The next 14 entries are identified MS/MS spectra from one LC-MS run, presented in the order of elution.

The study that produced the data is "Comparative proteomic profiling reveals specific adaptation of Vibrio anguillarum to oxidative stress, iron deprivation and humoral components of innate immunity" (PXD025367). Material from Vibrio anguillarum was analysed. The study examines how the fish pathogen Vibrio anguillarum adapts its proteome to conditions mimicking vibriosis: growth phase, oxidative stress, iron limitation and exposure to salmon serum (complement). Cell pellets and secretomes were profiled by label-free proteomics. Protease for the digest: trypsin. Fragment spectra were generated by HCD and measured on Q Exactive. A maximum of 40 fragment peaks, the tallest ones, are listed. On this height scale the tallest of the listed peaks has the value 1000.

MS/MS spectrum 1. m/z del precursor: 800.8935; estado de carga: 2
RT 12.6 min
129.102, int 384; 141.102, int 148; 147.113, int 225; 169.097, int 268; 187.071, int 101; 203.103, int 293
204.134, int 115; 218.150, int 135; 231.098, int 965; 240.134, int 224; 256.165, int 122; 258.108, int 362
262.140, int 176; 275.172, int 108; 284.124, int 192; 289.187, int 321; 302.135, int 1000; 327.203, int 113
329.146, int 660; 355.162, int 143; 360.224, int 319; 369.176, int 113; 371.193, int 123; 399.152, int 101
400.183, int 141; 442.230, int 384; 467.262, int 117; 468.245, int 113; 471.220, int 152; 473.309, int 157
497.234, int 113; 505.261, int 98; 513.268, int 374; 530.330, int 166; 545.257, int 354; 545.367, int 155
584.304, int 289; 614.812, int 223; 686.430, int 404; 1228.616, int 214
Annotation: 129.102 y1-H2O | 147.113 y1 | 203.103 a2 | 204.134 y2 | 231.098 b2 | 240.134 int AAP | 258.108 int EAG | 275.172 y3 | 284.124 b3-H2O | 302.135 b3 | 329.146 int AEQ | 355.162 b4-H2O | 369.176 int EAAP | 400.183 int AAEQ | 497.234 int PAAEQ | 505.261 y5 | 614.812 y12^2 | 1228.616 y12
Proposed sequence: TEAAPAAEQVQTEAGK
Estimated probability: 90%
Intensity explained: 55% | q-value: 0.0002

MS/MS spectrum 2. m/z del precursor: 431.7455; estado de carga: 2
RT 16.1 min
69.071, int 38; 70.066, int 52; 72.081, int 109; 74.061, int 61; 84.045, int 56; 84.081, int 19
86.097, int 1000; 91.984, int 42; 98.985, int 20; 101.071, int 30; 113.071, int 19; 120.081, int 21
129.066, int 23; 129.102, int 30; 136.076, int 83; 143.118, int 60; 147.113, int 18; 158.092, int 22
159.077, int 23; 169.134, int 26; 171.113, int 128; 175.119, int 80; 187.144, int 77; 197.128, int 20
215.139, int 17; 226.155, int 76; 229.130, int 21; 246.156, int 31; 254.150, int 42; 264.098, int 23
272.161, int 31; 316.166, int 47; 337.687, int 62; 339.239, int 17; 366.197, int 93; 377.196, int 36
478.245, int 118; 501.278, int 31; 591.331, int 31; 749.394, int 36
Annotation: 74.061 immonium T | 86.097 immonium L/I | 143.118 a2 | 158.092 y1-NH3 | 159.077 int GT | 171.113 b2 | 175.119 y1 | 187.144 int TL-CO | 197.128 int TL-H2O | 215.139 int TL | 229.130 y2-NH3 | 246.156 y2 | 254.150 b3-H2O | 272.161 b3 | 337.687 y6-H2O^2 | 366.197 y7-H2O^2 | 377.196 y3 | 478.245 y4 | 591.331 y5 | 749.394 y7
Proposed sequence: IGTLTMAR
Estimated probability: 99%
Intensity explained: 72% | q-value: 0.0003

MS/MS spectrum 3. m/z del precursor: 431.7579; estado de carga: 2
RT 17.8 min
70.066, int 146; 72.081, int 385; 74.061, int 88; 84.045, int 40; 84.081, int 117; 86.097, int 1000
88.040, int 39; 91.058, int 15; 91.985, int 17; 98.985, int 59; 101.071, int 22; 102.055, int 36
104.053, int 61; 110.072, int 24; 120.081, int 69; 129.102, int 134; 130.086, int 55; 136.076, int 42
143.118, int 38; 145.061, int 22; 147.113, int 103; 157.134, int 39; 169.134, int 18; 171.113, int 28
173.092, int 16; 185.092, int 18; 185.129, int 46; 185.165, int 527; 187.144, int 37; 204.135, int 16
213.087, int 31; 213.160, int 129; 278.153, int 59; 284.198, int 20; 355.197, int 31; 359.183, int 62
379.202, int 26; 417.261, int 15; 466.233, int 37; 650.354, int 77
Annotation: 72.081 immonium V | 74.061 immonium T | 84.081 immonium K-NH3 | 86.097 immonium L/I | 104.053 immonium M | 129.102 y1-H2O | 130.086 y1-NH3 | 143.118 int VA-CO | 147.113 y1 | 157.134 int AL-CO | 171.113 int VA | 185.129 int AL | 185.165 a2 | 213.160 b2 | 278.153 y2 | 284.198 b3 | 379.202 y3 | 466.233 y4 | 650.354 y6
Proposed sequence: LVALSTMK
Estimated probability: 99%
Intensity explained: 79% | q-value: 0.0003

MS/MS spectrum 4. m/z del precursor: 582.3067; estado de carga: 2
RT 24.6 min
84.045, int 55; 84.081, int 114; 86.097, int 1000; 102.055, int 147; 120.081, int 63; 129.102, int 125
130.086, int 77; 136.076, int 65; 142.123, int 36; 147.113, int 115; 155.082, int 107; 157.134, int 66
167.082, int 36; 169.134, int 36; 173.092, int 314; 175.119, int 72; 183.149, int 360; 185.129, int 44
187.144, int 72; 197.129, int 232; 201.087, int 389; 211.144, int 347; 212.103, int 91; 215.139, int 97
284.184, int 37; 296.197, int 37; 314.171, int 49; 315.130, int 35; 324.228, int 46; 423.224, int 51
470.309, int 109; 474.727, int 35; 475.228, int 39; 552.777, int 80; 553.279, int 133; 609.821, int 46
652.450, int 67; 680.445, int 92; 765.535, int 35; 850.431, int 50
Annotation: 84.045 immonium E-H2O | 84.081 immonium K-NH3 | 86.097 immonium L/I | 102.055 immonium E | 120.081 immonium F | 129.102 y1-H2O | 130.086 y1-NH3 | 147.113 y1 | 157.134 int LA-CO | 173.092 a2 | 185.129 int LA | 201.087 b2 | 314.171 b3 | 315.130 int AEN | 423.224 y3 | 850.431 y7
Proposed sequence: AELAENLFEK
Estimated probability: 90%
Intensity explained: 54% | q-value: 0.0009

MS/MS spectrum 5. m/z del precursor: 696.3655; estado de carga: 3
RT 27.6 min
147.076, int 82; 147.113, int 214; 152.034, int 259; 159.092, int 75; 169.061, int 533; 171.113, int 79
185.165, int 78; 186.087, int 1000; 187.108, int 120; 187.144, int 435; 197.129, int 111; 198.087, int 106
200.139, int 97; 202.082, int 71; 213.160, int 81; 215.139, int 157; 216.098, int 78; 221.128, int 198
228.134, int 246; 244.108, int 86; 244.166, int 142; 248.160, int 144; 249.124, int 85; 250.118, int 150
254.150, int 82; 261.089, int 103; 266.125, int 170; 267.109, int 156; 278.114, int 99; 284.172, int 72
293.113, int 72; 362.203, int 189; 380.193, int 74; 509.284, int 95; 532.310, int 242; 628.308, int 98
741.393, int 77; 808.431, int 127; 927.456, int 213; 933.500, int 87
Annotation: 147.113 y1 | 221.128 a2 | 248.160 y2 | 249.124 b2 | 362.203 b3 | 380.193 int IHE | 532.310 y5 | 628.308 b5 | 741.393 b6 | 927.456 b8 | 933.500 y9
Proposed sequence: TFIHELADVQSSNIGINTK
Estimated probability: 99%
Intensity explained: 25% | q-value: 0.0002

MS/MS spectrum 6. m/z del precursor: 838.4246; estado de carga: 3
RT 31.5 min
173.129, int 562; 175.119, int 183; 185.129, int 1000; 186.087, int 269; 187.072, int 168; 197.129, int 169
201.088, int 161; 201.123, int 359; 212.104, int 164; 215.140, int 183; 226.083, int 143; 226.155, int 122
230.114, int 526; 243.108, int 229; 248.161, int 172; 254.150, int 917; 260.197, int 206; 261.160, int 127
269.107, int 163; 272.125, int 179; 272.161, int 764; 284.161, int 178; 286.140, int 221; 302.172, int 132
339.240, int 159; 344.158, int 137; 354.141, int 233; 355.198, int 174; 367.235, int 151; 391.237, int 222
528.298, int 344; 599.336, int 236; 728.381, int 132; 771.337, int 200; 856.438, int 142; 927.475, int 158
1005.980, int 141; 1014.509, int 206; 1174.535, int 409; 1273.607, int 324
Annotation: 173.129 int SL-CO | 185.129 b2 | 186.087 int NA | 197.129 int LT-H2O | 201.088 int EA | 201.123 int SL | 212.104 int TQ-H2O | 215.140 int LT | 230.114 int TQ | 243.108 int QN | 254.150 b3-H2O | 260.197 y2 | 269.107 int HM | 272.125 int DGV | 272.161 b3 | 284.161 int SLT-H2O | 286.140 int GLD | 302.172 int SLT | 344.158 int TQN | 367.235 b4-H2O | 391.237 y3 | 528.298 y4 | 599.336 y5 | 927.475 y8 | 1005.980 y19-NH3^2 | 1014.509 y9 | 1174.535 y10 | 1273.607 y11
Proposed sequence: LASLTQNAGLDGVVC[Carbamidomethyl]SAQEAHMLK
Estimated probability: 99%
Intensity explained: 82% | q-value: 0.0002

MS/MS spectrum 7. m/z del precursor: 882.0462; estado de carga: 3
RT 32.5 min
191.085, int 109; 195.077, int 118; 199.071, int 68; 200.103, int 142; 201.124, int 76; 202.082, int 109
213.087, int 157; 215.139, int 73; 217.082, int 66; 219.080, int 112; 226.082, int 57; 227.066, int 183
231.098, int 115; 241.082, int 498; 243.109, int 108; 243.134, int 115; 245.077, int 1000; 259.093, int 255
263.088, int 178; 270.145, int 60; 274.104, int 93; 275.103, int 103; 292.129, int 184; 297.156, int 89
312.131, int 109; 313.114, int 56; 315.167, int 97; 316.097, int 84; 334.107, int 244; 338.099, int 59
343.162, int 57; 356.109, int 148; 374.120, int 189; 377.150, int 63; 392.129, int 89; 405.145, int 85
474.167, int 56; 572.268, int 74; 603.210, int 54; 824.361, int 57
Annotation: 191.085 a2 | 199.071 int SE-H2O | 201.124 int SI | 202.082 int NS | 215.139 int EL-CO | 217.082 int SE | 219.080 b2 | 231.098 int EE-CO | 241.082 int EE-H2O | 243.109 int QN | 243.134 int EL | 245.077 y2-H2O | 259.093 int EE | 263.088 y2 | 274.104 int SDA | 292.129 int YQ | 297.156 int NSI-H2O | 315.167 int NSI | 316.097 b3-H2O | 334.107 b3 | 343.162 int LDN | 374.120 y3-H2O | 377.150 a4 | 392.129 y3 | 405.145 b4 | 474.167 b5-H2O | 603.210 b6-H2O | 824.361 b15^2
Proposed sequence: MSDASELDNLKNAEEYQNSIEED
Estimated probability: 90%
Intensity explained: 77% | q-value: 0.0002

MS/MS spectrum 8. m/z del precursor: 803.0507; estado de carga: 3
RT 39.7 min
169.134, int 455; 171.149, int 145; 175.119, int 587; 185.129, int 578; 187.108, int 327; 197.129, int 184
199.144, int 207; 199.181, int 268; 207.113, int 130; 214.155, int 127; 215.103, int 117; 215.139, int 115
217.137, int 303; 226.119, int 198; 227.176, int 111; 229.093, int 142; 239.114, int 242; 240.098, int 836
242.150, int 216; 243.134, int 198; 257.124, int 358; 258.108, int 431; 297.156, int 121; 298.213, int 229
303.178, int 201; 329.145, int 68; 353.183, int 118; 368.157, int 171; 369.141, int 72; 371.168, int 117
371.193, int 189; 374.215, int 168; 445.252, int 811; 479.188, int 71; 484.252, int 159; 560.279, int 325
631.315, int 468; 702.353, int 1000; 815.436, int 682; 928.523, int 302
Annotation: 175.119 y1 | 258.108 int AAD | 298.213 int LIA | 303.178 y3 | 329.145 int AADA | 353.183 int QEL-H2O | 371.193 int QEL | 374.215 y4 | 445.252 y5 | 479.188 b4 | 560.279 y6 | 631.315 y7 | 702.353 y8 | 815.436 y9 | 928.523 y10
Proposed sequence: YSNNNMQELEQQLIAADAAGAR
Estimated probability: 90%
Intensity explained: 49% | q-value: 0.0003

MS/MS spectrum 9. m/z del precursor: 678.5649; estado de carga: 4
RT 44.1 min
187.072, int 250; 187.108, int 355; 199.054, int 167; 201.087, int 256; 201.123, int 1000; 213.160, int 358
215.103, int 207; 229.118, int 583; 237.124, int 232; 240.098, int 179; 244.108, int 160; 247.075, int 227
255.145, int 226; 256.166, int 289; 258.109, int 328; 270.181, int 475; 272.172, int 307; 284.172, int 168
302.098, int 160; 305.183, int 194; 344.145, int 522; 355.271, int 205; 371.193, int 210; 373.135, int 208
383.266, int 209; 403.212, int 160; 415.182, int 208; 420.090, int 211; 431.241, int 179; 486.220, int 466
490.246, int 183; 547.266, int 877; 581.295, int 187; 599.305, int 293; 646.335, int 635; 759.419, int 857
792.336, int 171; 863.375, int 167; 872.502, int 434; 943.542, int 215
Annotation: 213.160 b2 | 270.181 b3 | 284.172 y2 | 355.271 a4 | 383.266 b4 | 431.241 y3 | 792.336 y6 | 863.375 y7
Proposed sequence: LVGIVTYDDAMDVAEQQADMDFHK
Estimated probability: 90%
Intensity explained: 15% | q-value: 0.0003

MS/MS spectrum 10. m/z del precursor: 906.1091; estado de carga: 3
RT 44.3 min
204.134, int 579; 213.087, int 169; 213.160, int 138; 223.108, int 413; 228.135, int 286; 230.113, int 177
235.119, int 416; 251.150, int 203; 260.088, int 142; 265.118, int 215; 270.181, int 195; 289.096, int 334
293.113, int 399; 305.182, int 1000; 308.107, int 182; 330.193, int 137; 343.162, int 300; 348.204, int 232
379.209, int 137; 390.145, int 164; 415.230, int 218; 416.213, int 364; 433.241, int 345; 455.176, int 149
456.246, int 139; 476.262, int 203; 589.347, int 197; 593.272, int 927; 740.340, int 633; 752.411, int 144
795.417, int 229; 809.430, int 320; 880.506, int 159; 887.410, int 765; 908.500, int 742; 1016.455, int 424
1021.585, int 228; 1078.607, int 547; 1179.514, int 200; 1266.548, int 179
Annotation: 204.134 y2 | 213.160 int VI | 228.135 int GLG | 230.113 int QT | 235.119 int PH | 251.150 int HL | 260.088 int GDS | 265.118 int YE-CO | 270.181 int GVI | 289.096 int C[Carbamidomethyl]Q | 293.113 int YE | 305.182 y3 | 308.107 int FC[Carbamidomethyl] | 330.193 b3-H2O | 343.162 int GLGD | 348.204 b3 | 379.209 int HLQ | 390.145 int C[Carbamidomethyl]QT | 415.230 y4-H2O | 416.213 y4-NH3 | 433.241 y4 | 455.176 int FFC[Carbamidomethyl] | 476.262 int PHLQ | 589.347 b5 | 593.272 y5 | 740.340 y6 | 752.411 b6 | 809.430 b7 | 880.506 a8 | 887.410 y7 | 908.500 b8 | 1016.455 y8 | 1021.585 b9 | 1078.607 b10 | 1179.514 y9 | 1266.548 y10
Proposed sequence: LPHLQYGVIGLGDSSYEFFC[Carbamidomethyl]QTGK
Estimated probability: 99%
Intensity explained: 93% | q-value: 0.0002

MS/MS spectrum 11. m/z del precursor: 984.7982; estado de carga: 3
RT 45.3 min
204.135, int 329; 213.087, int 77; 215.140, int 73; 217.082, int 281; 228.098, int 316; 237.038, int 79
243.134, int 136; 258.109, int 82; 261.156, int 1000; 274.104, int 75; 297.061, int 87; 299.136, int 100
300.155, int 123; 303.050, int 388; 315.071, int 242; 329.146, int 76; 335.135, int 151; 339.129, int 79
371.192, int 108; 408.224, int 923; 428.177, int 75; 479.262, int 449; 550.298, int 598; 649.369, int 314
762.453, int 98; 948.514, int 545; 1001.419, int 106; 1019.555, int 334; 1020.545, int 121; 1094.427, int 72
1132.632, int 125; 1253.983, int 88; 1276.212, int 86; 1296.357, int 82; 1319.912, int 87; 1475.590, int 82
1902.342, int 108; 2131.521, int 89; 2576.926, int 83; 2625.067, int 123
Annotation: 204.135 y2 | 215.140 int EL-CO | 217.082 int ES | 243.134 int EL | 258.109 int AGE | 261.156 y3 | 274.104 int GSE | 300.155 int GEL | 371.192 int ELAG | 408.224 y4 | 428.177 b8-NH3^2 | 479.262 y5 | 550.298 y6 | 649.369 y7 | 762.453 y8 | 948.514 y10 | 1001.419 b9 | 1019.555 y11 | 1132.632 y12
Proposed sequence: TPGREDESEEASSATGSELAGELVAAFGGK
Estimated probability: 90%
Intensity explained: 69% | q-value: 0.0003

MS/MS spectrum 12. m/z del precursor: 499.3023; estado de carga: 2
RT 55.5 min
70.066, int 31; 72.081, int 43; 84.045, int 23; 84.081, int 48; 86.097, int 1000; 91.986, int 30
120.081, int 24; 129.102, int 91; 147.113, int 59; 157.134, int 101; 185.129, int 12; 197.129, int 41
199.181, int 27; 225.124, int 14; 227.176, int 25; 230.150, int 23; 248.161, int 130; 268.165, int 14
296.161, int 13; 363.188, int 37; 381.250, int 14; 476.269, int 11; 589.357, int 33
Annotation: 84.045 a1 | 84.081 immonium K-NH3 | 86.097 immonium L/I | 129.102 y1-H2O | 147.113 y1 | 157.134 int LA-CO | 185.129 int LA | 197.129 a2 | 199.181 int IL-CO | 225.124 b2 | 227.176 int IL | 230.150 y2-H2O | 248.161 y2 | 268.165 a3 | 296.161 b3 | 363.188 y3 | 476.269 y4 | 589.357 y5
Proposed sequence: [Gln->pyro-Glu]-QLAILLDTK
Estimated probability: 99%
Intensity explained: 92% | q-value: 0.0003

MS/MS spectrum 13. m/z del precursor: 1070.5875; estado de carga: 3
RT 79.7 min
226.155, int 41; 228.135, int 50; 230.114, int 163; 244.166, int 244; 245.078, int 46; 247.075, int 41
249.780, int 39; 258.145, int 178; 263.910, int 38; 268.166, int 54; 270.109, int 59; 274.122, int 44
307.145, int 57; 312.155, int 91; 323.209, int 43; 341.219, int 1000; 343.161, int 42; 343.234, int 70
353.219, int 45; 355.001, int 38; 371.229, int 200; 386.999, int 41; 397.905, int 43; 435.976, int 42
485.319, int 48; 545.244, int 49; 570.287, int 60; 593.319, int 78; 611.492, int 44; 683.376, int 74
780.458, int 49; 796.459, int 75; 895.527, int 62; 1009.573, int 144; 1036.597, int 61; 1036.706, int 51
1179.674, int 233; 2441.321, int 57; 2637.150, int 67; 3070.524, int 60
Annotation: 226.155 y2-H2O | 228.135 int QV | 244.166 y2 | 258.145 b3 | 274.122 int C[Carbamidomethyl]L | 323.209 y3-H2O | 341.219 y3 | 343.161 int LND | 343.234 a4 | 353.219 b4-H2O | 371.229 b4 | 570.287 y5 | 683.376 y6 | 796.459 y7 | 895.527 y8 | 1009.573 y9 | 1179.674 y11
Proposed sequence: TVGIIGAGQVGSYLAEC[Carbamidomethyl]LAGIGINVLLNDPPK
Estimated probability: 90%
Intensity explained: 66% | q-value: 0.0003

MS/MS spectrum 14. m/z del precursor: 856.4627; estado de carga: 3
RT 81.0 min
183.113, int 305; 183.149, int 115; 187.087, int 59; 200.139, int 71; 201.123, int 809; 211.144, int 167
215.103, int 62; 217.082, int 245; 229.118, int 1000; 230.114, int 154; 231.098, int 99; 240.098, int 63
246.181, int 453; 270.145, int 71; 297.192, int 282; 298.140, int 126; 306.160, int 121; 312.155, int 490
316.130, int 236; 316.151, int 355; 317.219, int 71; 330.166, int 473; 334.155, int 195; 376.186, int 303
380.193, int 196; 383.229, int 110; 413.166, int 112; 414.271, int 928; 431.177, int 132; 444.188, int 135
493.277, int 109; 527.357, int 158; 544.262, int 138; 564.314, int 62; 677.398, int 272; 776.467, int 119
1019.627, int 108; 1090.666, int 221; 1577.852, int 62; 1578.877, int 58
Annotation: 183.149 int IP-CO | 200.139 int AK | 201.123 a2 | 211.144 int IP | 215.103 int VD | 217.082 int DT | 229.118 b2 | 246.181 y2 | 297.192 int PAK | 298.140 int DTV-H2O | 306.160 int FW-CO | 312.155 b3-H2O | 316.130 int WE | 316.151 int DTV | 317.219 y3 | 330.166 b3 | 334.155 int FW | 376.186 int DLF | 380.193 int LEH | 414.271 y4 | 431.177 int DTVD | 444.188 int WEQ | 493.277 int LLEH | 527.357 y5 | 544.262 b5 | 1019.627 y9 | 1090.666 y10
Proposed sequence: IDTVDLFWEQMVALLEHIPAKV
Estimated probability: 90%
Intensity explained: 83% | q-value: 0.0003